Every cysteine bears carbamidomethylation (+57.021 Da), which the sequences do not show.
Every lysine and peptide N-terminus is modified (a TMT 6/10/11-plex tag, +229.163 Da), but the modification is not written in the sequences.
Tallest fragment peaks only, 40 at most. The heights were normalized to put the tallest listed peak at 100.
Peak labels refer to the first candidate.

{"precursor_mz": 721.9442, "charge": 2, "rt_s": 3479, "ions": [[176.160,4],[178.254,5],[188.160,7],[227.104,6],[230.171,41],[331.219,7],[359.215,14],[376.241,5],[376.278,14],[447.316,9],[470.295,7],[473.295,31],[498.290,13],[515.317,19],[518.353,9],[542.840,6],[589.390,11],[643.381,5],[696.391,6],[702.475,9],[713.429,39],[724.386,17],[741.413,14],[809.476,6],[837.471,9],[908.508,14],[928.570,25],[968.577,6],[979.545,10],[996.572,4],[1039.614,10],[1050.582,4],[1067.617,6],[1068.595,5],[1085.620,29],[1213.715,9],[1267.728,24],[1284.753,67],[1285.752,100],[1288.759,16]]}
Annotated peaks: cleaved tag 230.171; a1 331.219; b1 359.215; y1 376.278; y2 447.316; b2-17 498.290; b2 515.317; y3 518.353; y8^2 542.840; y4 589.390; y5 702.475; parent-17^2 713.429; b4-17 724.386; b4 741.413; b5-17 837.471; b6-17 908.508; y7 928.570; a7 968.577; b7-17 979.545; b7 996.572; a8 1039.614; b8-17 1050.582; b8 1067.617
Likeliest peptide: ERPEIAAAK - 99%
Modified residues: only the fixed ones; Theoretical neutral mass: 1441.8659 Da; Share of listed intensity explained: 48%; Bonds covered: 7 of 8; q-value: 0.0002; From protein: Phosphoribosylformylglycinamidine synthase (Dhaf_1471, B8FNZ8); Protein positions: 113-121

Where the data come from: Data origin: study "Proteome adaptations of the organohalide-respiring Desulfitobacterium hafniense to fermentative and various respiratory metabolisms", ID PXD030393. The sample material stems from Desulfitobacterium hafniense DCB-2. Conditions of this sample: strain: DCB-2; material: cells; extract: OFF-Gel peptide fraction; fraction: 07. The proteins underwent trypsin digestion. The peptide ions were fragmented by HCD; the mass spectrometer was Orbitrap Fusion Lumos.